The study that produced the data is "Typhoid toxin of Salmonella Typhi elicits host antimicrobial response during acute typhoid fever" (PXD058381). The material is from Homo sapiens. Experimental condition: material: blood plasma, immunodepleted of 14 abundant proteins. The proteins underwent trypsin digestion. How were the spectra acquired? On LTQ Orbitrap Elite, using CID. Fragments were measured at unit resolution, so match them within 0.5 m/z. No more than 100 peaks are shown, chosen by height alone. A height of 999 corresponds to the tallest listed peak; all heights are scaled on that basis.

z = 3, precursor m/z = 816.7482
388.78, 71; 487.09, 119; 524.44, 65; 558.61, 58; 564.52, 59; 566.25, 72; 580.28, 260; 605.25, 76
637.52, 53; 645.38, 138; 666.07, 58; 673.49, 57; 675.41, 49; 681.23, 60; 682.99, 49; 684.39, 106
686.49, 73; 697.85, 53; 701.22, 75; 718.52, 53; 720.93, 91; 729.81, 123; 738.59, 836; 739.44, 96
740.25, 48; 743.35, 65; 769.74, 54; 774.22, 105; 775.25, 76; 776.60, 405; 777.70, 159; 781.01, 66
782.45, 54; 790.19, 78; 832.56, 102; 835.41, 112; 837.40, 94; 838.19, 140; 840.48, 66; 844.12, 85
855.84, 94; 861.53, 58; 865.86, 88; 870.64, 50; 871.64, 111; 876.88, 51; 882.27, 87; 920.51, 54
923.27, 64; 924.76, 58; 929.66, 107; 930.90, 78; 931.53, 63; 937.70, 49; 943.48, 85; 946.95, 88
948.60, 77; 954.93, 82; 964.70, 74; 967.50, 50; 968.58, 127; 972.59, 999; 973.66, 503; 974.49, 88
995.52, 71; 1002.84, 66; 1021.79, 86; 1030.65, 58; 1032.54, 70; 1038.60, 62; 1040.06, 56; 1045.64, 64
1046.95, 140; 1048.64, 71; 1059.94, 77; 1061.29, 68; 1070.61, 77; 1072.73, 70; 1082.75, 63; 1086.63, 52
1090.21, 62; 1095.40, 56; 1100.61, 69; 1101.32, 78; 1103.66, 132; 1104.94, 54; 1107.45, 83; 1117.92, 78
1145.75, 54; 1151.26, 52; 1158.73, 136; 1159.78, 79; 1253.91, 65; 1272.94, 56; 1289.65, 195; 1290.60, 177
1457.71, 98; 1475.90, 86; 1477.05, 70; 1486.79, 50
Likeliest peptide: TIDQM[Oxidation]LNSELQWPVPDIYLR at M+1, 90%
From protein: Apolipoprotein B-100 (APOB, P04114)
Protein positions: 2675-2694
Protein's organism: Homo sapiens
Measured neutral mass: 2447.223 Da (M+1 peak)
Order not shown by the fragments: T1-M5, S8-E9, L10-Q11, P13-V14, P15-D16, I17-R20
Fragment ions: 564.52 (y4), 776.60 (y6), 972.59 (y8), 487.09 (y8++), 1158.73 (y9), 865.86 (y14++), 605.25 (b5), 718.52 (b6), 832.56 (b7), 1048.64 (b9), 1289.65 (b11), 645.38 (b11++), 1475.90 (b12), 738.59 (b12++), 1457.71 (b12-H2O), 777.70 (y6 iso1), 973.66 (y8 iso1), 1159.78 (y9 iso1), 1290.60 (b11 iso1), 1477.05 (b12 iso1)